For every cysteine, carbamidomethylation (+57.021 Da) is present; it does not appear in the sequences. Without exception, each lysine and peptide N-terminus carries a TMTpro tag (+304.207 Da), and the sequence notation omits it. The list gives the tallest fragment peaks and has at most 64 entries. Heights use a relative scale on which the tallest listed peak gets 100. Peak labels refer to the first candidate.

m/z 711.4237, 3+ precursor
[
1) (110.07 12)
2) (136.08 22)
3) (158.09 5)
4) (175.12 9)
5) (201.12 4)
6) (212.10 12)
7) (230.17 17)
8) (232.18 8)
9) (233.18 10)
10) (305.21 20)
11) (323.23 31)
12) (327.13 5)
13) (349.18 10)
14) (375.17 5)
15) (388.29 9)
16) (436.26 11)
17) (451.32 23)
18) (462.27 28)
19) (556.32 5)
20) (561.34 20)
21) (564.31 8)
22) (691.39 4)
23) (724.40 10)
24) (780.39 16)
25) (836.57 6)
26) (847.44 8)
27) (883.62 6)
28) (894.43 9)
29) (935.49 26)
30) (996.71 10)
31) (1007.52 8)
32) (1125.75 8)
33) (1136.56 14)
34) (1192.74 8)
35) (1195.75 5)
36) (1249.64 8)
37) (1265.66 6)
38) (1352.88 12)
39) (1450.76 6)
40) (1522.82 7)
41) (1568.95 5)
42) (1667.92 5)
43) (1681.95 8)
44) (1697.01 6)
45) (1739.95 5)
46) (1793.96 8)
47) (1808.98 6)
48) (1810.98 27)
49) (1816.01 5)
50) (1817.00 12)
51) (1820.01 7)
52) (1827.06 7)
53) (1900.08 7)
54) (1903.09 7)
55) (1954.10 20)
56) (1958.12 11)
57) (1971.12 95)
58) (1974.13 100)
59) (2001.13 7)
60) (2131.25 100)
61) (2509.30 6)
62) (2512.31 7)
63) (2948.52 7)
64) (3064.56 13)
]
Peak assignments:
tag ion	305.21
b1	436.26
y1	451.32
b2	564.31
b4	780.39
y2	883.62
b5	894.43
y3	996.71
b6	1007.52
y4	1125.75
b7	1136.56
b8	1249.64
y6	1352.88
y8	1568.95
b9	1681.95
y9	1697.01
Proposed sequence: MQTDNLELKK
Assignment confidence: 0.99
Also possible: none in contention
PTMs: only the fixed ones; Calculated mass: 2131.2493 Da; Bond coverage: 8 of 9; Precursor neutral mass: 2131.249 Da; Order not fixed by the main ion series: T3-D4

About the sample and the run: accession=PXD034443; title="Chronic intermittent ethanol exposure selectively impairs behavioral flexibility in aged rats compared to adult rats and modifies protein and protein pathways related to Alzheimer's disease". The sample was prepared from Rattus norvegicus. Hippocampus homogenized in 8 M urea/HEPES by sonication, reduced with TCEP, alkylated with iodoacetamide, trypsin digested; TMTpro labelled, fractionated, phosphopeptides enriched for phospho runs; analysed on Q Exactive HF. Conditions of this sample: material: hippocampus; time: aged (70 weeks old at start); tmt mix: ethanol gavage and water gavage rats; fraction: 8. Proteins were subjected to digestion with trypsin. Measured on Q Exactive HF.